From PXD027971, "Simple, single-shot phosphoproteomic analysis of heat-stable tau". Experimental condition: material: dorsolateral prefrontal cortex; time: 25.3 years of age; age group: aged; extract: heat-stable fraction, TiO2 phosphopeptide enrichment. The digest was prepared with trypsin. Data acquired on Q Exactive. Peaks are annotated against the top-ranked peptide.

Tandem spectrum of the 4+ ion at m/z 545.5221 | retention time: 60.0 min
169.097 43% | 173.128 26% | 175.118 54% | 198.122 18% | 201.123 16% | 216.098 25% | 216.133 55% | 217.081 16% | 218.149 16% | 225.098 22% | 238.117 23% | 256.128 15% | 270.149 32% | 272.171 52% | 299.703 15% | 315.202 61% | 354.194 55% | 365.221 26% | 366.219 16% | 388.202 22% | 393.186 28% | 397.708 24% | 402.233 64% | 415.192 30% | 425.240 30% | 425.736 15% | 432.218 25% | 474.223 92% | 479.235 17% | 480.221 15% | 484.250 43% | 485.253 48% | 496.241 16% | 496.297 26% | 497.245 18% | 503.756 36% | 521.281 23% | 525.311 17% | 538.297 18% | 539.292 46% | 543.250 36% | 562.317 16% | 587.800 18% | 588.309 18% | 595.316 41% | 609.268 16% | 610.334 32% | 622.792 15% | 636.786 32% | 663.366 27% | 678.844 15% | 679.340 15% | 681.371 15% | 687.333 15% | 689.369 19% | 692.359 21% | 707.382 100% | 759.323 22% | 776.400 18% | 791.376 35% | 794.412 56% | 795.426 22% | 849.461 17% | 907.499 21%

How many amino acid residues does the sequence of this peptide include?
20 residues.

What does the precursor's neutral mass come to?
The value is 2178.059 Da, the product of (m/z − 1.00728) and 4.

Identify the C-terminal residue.
That is lysine (K).

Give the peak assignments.
169.10 [internal-PA], 198.12 [b2-H2O], 201.12 [y2-NH3], 216.10 [internal-SQ], 216.13 [b2], 218.15 [y2], 225.10 [internal-HS], 238.12 [internal-SPA-H2O], 256.13 [internal-SPA], 270.15 [y5 2+], 315.20 [y3], 354.19 [y7 2+], 393.19 [internal-SPAH], 397.71 [y8 2+], 402.23 [y4], 503.76 [b9-H3PO4 2+], 521.28 [y5-H2O], 538.30 [y11 2+], 539.29 [y5], 587.80 [b11-H3PO4 2+], 610.33 [y6], 636.79 [b11 2+], 687.33 [b6], 689.37 [y7-H2O], 707.38 [y7], 776.40 [y8-H2O], 794.41 [y8], 907.50 [y9]

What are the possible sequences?
SKSQQQLHS[Phospho]PALSPAHSPAK (confidence 85%); or SKS[Phospho]QQQLHSPALSPAHSPAK (confidence 10%)
Localization is not certain.